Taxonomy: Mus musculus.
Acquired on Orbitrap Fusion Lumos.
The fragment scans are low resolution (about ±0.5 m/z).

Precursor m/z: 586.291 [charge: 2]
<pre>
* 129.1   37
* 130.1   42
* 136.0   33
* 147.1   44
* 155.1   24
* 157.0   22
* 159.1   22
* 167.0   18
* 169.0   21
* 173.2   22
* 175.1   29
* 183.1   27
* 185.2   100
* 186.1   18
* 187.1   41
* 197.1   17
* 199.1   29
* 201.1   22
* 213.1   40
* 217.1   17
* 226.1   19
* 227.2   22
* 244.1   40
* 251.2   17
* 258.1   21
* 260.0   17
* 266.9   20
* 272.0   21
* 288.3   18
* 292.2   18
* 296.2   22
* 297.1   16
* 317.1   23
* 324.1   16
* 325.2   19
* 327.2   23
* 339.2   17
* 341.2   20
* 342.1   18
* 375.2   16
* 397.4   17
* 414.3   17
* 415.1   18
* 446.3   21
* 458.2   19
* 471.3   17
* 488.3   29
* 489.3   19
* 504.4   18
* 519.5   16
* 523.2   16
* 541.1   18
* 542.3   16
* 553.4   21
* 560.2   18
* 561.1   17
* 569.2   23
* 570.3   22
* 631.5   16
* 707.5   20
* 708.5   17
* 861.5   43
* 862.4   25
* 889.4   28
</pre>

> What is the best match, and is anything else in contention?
{"VIT(+79.97)AFNEGLK": 0.99}

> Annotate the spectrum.
m/z 147.1: y1
m/z 260.0: y2
m/z 317.1: y3
m/z 446.3: y4
m/z 560.2: y5
m/z 707.5: y6
m/z 213.1: b2
m/z 129.1: y1-H2O
m/z 130.1: y1-NH3
m/z 861.5: y8-H3PO4
m/z 296.2: b3-H3PO4
m/z 185.2: a2
m/z 862.4: y8-H3PO4 isotope

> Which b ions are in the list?
b2.

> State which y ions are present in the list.
y1, y2, y3, y4, y5 and y6.

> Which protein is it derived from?
Hemoglobin subunit beta-2 (Hbb-b2, P02089), residues 68 to 77.